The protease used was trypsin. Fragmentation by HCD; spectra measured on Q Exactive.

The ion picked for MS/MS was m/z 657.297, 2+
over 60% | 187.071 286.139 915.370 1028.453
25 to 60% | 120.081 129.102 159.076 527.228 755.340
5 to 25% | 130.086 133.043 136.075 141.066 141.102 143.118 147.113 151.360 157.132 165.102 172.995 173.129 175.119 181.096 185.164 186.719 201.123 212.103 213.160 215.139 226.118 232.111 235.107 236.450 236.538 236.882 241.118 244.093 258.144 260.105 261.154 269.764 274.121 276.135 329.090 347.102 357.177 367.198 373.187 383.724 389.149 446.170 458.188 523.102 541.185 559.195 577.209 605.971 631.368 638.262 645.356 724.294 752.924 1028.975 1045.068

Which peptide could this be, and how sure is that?
DAVLC(cam)VEC(cam)GYK, 99%

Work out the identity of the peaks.
147.11 y1 | 367.20 y3 | 527.23 y4 | 755.34 y6 | 915.37 y7 | 458.19 y7^2 | 1028.45 y8 | 187.07 b2 | 286.14 b3 | 129.10 y1-18 | 130.09 y1-17 | 638.26 y5-18 | 159.08 a2 | 258.14 a3 | 185.16 VL-28 internal | 213.16 VL internal | 232.11 C(cam)V-28 internal | 260.11 C(cam)V internal | 274.12 LC(cam) internal | 329.09 EC(cam)G-18 internal | 347.10 EC(cam)G internal | 373.19 VLC(cam) internal | 389.15 C(cam)VE internal | 446.17 VEC(cam)G internal | 133.04 C(cam) immonium | 136.08 Y immonium

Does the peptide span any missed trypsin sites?
Zero.

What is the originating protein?
DNA mismatch repair protein Msh3 (MSH3, P20585), residues 245 to 255.